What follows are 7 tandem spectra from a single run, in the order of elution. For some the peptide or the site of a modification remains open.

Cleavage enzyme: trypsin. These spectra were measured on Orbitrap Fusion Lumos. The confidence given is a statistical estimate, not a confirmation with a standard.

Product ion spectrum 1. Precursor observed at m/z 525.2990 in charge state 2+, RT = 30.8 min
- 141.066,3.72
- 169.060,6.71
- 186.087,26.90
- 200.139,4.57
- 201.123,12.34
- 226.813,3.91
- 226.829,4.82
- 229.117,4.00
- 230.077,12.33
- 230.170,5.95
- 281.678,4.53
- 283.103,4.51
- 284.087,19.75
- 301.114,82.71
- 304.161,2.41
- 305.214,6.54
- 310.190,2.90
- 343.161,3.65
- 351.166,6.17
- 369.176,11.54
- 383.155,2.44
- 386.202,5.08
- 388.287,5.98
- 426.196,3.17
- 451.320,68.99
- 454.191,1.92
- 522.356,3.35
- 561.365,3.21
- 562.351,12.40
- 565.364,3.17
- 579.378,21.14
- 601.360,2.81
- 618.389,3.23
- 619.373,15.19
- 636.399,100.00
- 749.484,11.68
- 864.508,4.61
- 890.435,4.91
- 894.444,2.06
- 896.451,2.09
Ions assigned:
mz,ion
169.060,b2-NH3
186.087,b2
201.123,int. DL-CO
229.117,int. DL
230.077,int. ND
283.103,b3-H2O
284.087,b3-NH3
301.114,b3
305.214,cleaved tag
343.161,int. NDL
451.320,y1
454.191,b5-NH3
561.365,y2-H2O
562.351,y2-NH3
579.378,y2
618.389,y3-H2O
619.373,y3-NH3
636.399,y3
749.484,y4
864.508,y5
Best hit: ANDLGQK(tmtpro) [confident, 99%]

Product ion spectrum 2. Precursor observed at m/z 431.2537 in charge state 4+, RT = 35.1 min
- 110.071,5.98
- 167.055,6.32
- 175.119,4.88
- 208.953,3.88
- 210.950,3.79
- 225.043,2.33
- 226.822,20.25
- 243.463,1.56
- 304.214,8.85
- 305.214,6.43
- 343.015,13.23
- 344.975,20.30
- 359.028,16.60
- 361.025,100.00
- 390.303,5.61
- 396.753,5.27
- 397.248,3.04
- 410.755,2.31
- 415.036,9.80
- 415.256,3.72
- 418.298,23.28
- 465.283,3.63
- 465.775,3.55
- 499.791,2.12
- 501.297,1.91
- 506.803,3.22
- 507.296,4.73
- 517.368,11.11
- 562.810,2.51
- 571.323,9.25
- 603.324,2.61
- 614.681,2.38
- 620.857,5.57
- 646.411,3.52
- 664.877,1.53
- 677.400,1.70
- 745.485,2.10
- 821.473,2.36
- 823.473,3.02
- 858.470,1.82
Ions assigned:
mz,ion
110.071,imm(H)
175.119,y1
304.214,y2^2
305.214,cleaved tag
390.303,a1
396.753,y4^2
415.256,p-CH4SO^4
418.298,b1
465.283,y5^2
517.368,b2
571.323,y7-CH4SO^2
603.324,y7^2
646.411,b3
Best hit: (tmtpro)-IVQ(deam)M(ox)HANK(tmtpro)R [fairly confident, 85%]; else (tmtpro)-IVQM(ox)HAN(deam)K(tmtpro)R [doubtful, 10%]

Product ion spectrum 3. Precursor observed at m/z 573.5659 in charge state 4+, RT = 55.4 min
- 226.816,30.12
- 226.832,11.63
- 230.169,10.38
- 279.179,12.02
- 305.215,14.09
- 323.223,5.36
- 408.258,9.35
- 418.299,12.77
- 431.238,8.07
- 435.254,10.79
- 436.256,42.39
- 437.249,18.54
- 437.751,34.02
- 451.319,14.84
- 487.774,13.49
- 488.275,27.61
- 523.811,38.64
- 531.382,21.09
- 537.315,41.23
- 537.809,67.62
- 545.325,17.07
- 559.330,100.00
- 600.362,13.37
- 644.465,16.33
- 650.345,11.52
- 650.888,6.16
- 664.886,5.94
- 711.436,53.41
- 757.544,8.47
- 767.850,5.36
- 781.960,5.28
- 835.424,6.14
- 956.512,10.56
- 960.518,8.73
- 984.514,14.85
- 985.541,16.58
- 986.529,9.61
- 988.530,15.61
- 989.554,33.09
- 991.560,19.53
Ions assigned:
mz,ion
305.215,cleaved tag
418.299,b1
531.382,b2
600.362,b8^2
644.465,b3
650.345,y6
664.886,b9^2
757.544,b4
767.850,y14^2
835.424,y8
Best hit: (tmtpro)-ILILHAD(-h2o)HEQNASTSTVR [doubtful, 35%]

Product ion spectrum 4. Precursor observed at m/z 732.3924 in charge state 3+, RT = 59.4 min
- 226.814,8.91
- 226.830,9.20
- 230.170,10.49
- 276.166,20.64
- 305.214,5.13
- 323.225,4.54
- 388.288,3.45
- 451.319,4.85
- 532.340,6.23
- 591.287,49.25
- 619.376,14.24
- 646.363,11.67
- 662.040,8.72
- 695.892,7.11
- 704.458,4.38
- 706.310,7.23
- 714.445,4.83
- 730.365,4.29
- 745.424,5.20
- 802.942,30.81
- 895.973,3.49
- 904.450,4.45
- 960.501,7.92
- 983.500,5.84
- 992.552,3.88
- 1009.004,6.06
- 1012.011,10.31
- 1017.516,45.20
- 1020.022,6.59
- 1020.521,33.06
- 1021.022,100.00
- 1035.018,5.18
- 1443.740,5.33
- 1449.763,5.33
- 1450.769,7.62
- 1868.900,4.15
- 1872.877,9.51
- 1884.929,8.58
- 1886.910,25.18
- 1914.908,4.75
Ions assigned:
mz,ion
276.166,y2
305.214,cleaved tag
591.287,y4
646.363,b6^2
695.892,b7^2
706.310,y5
730.365,b4
745.424,b8^2
802.942,b9^2
895.973,b10^2
904.450,y7
960.501,b11^2
Best hit: (tmtpro)-D(-h2o)QAEK(tmtpro)EVVDWETR [tentative, 60%]; else (tmtpro)-DQAE(-h2o)K(tmtpro)EVVDWETR [doubtful, 25%]

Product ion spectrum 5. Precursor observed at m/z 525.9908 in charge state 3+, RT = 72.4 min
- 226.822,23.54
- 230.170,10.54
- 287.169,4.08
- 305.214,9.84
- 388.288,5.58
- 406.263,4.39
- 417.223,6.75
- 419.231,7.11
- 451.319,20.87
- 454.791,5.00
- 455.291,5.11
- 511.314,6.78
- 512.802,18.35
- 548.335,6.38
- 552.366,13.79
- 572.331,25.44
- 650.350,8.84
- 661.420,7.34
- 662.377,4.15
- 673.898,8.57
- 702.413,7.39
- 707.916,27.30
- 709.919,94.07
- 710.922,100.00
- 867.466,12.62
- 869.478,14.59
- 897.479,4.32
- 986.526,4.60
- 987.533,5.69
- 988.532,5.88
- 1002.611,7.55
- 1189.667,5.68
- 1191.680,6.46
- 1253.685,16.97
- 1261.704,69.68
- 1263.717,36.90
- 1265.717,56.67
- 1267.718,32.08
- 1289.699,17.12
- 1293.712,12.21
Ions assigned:
mz,ion
305.214,cleaved tag
406.263,b1
451.319,y1
548.335,b3
552.366,y2
661.420,b4
Best hit: (tmtpro)-TAAILLDTK(tmtpro) plus a sodium ion in place of a proton (+21.982 Da), site not determined [tentative, 40%]

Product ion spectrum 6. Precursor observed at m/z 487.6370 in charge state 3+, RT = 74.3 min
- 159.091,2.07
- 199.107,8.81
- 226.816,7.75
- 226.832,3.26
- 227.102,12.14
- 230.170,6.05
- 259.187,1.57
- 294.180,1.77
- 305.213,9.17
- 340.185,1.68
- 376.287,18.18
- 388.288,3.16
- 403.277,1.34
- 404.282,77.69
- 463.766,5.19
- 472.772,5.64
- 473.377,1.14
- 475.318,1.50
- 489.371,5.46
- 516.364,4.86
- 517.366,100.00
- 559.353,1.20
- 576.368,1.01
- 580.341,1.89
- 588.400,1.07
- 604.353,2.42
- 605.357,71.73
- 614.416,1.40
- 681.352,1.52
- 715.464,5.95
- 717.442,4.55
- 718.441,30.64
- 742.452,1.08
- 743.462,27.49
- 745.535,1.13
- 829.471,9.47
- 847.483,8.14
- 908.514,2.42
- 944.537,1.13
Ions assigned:
mz,ion
199.107,int. PE-CO
227.102,int. PE
305.213,cleaved tag
340.185,int. LPE
376.287,a1
404.282,b1
463.766,y6-H2O^2
472.772,y6^2
489.371,a2
517.366,b2
605.357,y3
614.416,b3
715.464,a4
718.441,y4
743.462,b4
829.471,y5-H2O
847.483,y5
944.537,y6
Best hit: (tmtpro)-VLPELN(-nh3)GK(tmtpro) [leaning, 70%]

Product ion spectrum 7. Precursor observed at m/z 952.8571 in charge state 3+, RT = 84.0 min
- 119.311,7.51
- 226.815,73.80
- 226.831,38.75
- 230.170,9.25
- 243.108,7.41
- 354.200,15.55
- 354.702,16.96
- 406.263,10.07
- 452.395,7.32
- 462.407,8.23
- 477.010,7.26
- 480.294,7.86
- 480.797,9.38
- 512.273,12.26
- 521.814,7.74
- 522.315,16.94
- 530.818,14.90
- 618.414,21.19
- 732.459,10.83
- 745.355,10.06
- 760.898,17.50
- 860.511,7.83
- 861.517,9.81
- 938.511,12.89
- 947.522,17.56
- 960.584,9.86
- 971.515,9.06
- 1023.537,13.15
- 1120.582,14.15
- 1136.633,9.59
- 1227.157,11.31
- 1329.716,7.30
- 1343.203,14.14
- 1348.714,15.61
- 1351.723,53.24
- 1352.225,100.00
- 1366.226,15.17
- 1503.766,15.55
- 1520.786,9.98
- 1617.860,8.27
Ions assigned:
mz,ion
354.200,y5^2
354.702,y5^2 M+1
406.263,b1
618.414,b3
732.459,b4
860.511,b5
861.517,b5 M+1
Best hit: (tmtpro)-TVINQVTYLPIASEVTDVNRYR via the M+1 peak [tentative, 60%]